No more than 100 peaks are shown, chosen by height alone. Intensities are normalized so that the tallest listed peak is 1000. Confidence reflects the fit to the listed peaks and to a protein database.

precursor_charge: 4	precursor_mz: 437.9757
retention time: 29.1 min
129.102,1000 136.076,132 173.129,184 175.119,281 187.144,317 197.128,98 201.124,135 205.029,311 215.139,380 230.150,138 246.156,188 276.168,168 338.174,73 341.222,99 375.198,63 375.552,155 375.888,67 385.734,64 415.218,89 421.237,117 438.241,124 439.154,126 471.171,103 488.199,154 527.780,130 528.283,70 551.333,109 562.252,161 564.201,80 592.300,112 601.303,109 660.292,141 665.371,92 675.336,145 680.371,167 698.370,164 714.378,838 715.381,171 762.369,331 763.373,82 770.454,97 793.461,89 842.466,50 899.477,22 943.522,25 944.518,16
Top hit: KDEDPENKIEFKTR
ID confidence: 90%
Modified residues: none | Chemical formula: C75H121N21O27 | Error: -0.2 ppm | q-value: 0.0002 | Protein: Protein Red (Ik, Q9Z1M8) | Protein positions: 198-211 | Species: Mus musculus | Order not shown by the fragments: K1-D4, P5-K8, F11-K12
Fragment ions: {"175.119": "y1", "276.168": "y2", "680.371": "y5", "488.199": "b4", "421.237": "y10+++", "551.333": "y4", "471.171": "b4-NH3", "793.461": "y6"}

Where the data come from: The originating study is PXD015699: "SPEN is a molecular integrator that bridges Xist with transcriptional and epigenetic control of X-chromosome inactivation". The origin of the sample is Mus musculus. The digestion used trypsin. These are HCD spectra acquired on Q Exactive HF-X.